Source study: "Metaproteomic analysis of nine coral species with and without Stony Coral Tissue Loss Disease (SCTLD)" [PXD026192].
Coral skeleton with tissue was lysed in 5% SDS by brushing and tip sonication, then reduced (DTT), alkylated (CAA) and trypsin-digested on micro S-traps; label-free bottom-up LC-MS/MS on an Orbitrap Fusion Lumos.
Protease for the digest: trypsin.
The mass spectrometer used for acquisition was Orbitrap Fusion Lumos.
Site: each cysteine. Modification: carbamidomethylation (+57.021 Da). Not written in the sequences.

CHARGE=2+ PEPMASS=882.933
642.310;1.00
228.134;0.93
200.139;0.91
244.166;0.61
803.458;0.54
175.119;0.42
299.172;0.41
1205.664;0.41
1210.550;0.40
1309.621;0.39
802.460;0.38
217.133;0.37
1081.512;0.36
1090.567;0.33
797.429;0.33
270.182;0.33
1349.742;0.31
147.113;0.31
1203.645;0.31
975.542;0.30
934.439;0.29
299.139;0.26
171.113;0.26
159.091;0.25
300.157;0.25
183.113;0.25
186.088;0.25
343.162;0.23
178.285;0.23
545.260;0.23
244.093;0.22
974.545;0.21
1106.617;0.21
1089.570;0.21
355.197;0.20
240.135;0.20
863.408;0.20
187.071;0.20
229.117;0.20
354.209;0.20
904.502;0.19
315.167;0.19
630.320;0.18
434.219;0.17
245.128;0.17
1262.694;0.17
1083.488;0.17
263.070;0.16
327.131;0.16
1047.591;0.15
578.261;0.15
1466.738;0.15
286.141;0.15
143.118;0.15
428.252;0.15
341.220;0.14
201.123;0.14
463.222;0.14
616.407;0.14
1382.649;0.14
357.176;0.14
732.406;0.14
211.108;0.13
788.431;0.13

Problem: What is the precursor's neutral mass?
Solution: 1763.851 Da, from (m/z − 1.00728) × 2.

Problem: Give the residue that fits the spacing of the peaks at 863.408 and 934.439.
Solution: It works out to 71.031, which fits alanine (A) (residue mass 71.037).

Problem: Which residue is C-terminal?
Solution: R (arginine).

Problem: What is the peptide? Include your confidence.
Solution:
- IGEGVVEFASLNDMQR - 99%

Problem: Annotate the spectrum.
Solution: 175.119 = y1, 1210.550 = y10, 1309.621 = y11, 1081.512 = y9, 934.439 = y8, 171.113 = b2, 300.157 = b3, 863.408 = y7, 434.219 = y3, 143.118 = a2, 357.176 = b4

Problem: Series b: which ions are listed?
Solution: b2, b3 and b4.

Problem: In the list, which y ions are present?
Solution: y1, y3, y7, y8, y9, y10 and y11.

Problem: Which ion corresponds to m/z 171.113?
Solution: m/z 171.113 is b2: the first 2 residues (IG), charge 1+.

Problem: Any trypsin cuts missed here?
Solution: No site was missed.